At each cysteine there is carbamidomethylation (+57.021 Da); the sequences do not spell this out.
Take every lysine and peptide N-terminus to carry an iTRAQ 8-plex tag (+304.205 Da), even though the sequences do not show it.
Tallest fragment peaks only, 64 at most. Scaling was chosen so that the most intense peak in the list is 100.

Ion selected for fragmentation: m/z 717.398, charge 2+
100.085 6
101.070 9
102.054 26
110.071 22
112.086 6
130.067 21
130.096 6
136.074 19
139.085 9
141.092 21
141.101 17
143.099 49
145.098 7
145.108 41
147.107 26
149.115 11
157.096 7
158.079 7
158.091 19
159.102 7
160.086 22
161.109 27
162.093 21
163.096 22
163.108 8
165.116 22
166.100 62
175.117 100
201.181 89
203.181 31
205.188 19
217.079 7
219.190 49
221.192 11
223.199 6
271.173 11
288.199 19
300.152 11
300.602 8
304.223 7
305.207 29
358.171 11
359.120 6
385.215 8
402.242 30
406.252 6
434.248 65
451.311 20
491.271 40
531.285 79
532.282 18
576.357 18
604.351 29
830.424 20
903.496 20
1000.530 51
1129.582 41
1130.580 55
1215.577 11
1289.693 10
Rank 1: EGILADENLR, 0.99
Mods: only the fixed ones
Elemental formula: C54[13C]7H104N17[15N]O21
Theoretical neutral mass: 1432.7829 Da
Explained intensity: 40%
Backbone bonds with an ion: 7 of 9
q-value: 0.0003
Fragment annotation:
175.12 → y1
531.29 → y4
434.25 → b1
1000.53 → y9
491.27 → b2
402.24 → y3
604.35 → b3
305.21 → whole tag
102.05 → immonium E
830.42 → y7
903.50 → b6
288.20 → y2
158.09 → y1-NH3
576.36 → a3
271.17 → y2-NH3
300.15 → int. LAD
385.22 → y3-NH3
406.25 → a1
112.09 → immonium R-NH3

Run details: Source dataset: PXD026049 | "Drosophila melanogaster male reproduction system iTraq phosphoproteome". Organism(s): Drosophila melanogaster. Recorded for this sample: material: male reproductive system (testis, accessory gland, ejaculatory duct, ejaculatory bulb); extract: TiO2 phosphopeptide enrichment; mixed conditions: Wolbachia wMel-infected and uninfected males, 3 replicates each. The proteins underwent trypsin digestion. Recorded with HCD fragmentation (instrument: Q Exactive HF).